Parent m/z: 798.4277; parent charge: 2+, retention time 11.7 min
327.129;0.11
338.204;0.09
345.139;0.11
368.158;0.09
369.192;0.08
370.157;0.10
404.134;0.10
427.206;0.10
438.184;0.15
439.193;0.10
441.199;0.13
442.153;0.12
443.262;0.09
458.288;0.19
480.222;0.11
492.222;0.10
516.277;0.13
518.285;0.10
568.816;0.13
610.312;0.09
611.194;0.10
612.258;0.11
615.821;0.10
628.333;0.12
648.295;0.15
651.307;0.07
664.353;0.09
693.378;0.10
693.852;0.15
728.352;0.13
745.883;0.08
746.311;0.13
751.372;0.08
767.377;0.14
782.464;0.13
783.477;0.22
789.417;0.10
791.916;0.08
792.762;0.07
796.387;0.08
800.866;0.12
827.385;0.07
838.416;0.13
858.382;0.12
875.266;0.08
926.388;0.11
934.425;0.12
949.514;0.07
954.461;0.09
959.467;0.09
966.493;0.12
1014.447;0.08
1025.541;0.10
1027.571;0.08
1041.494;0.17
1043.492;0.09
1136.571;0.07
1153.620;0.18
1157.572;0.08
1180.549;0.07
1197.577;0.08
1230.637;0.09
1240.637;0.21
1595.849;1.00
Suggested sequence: ELLSQGADPNLPLTK, probability 90%
Modified residues: none; Backbone bonds with an ion: 6 of 14; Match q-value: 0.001; Source protein: Ankyrin repeat and MYND domain-containing protein 1 (Ankmy1, Q8C0W1); Precursor neutral mass: 1594.841 Da
Peak assignments: 338.204 b3-H2O; 458.288 y4; 610.312 b6-H2O; 628.333 b6; 782.464 y7; 789.417 p-H2O^2; 796.387 b8-H2O; 1025.541 y10; 1136.571 y11-NH3; 1153.620 y11; 1240.637 y12; 1595.849 p

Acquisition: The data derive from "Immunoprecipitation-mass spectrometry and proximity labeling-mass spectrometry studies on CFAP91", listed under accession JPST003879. Taxonomy: Mus musculus. Experimental condition: method: nanoLC-MS/MS, timsTOF Pro. Digestion was done with trypsin.